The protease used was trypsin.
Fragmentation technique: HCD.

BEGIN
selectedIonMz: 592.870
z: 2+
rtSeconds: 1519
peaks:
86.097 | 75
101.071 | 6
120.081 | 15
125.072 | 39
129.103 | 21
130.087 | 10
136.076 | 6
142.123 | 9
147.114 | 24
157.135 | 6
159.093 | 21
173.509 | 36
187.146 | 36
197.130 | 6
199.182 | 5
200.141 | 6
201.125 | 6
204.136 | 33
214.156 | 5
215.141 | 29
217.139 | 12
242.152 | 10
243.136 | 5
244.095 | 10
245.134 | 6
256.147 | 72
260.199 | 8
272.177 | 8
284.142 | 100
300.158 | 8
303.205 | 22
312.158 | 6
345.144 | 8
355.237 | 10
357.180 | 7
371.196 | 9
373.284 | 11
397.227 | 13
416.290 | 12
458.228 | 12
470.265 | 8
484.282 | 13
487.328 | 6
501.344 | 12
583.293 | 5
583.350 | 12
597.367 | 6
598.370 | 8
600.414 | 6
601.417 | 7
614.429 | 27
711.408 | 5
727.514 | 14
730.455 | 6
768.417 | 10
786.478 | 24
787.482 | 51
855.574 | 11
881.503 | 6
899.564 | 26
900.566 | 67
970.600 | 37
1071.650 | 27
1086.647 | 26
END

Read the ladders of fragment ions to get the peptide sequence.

The precursor at m/z 592.870, charge 2+, has a neutral mass of 1183.725 Da.

With water plus a proton (19.018) as the starting point, the y ladder from the C-terminus reads:
y1 147.114: +128.096 = K
y2 260.199: +113.085 = L/I
y3 373.284: +113.085 = L/I
y4 501.344: +128.060 = Q
y5 614.429: +113.085 = L/I
y6 727.514: +113.085 = L/I
y7 855.574: +128.060 = Q
y8 970.600: +115.026 = D
y9 1071.650: +101.050 = T
Final y -> MH+: 113.08 = L/I

b fragments, read from the N-terminus, starting with one proton (1.007):
b2 215.141: +214.134 = a gap, perhaps L/I + T
b4 458.228: +243.087 = a gap, perhaps D + Q, or E + N, or G + W

The spectrum matches ITDQILQLLK, whose calculated mass is 1183.718 Da. Note that the steps do not separate L from I.

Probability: 99%
What each peak is: 147.11 is y(1), 260.20 is y(2), 373.28 is y(3), 501.34 is y(4), 614.43 is y(5), 727.51 is y(6), 855.57 is y(7), 970.60 is y(8), 1071.65 is y(9), 215.14 is b(2), 458.23 is b(4), 129.10 is y(1)-H2O, 130.09 is y(1)-NH3, 197.13 is b(2)-H2O, 312.16 is b(3)-H2O, 187.15 is a(2), 345.14 is int TDQ, 355.24 is int QIL, 357.18 is int DQI, 470.27 is int DQIL, 86.10 is immonium L/I, 101.07 is immonium Q